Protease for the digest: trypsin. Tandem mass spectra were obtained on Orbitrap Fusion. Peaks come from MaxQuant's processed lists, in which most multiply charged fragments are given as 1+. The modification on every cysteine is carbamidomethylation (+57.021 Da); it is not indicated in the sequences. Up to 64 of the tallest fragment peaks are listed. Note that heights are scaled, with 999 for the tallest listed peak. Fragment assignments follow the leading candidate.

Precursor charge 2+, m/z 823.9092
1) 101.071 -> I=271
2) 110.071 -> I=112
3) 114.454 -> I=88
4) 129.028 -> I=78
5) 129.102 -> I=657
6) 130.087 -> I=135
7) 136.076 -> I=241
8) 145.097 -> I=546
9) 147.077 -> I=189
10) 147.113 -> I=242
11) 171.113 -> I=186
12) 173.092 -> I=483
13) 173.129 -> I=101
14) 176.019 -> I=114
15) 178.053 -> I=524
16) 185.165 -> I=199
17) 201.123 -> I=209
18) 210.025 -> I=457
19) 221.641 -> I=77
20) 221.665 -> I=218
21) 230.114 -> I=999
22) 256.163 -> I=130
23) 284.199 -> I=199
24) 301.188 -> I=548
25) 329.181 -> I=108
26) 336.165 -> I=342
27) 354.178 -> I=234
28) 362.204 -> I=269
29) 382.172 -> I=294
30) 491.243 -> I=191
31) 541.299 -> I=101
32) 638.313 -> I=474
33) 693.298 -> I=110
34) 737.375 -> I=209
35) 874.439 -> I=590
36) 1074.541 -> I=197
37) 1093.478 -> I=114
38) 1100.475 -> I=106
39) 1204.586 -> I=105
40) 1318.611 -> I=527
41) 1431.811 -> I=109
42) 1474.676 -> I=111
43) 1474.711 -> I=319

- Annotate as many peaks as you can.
  147.113 [y1], 362.204 [y4], 491.243 [y5], 638.313 [y6], 737.375 [y7], 874.439 [y8], 1074.541 [y10], 1318.611 [y12], 1474.711 [y14], 173.092 [b2], 230.114 [b3], 329.181 [b4], 129.102 [y1-H2O], 130.087 [y1-NH3], 201.123 [y2-NH3], 145.097 [a2], 301.188 [a4], 110.071 [imm(H)]

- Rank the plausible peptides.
  TAGVDESIHVFEGSAK
Estimated confidence: 0.90

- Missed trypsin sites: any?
  No missed sites.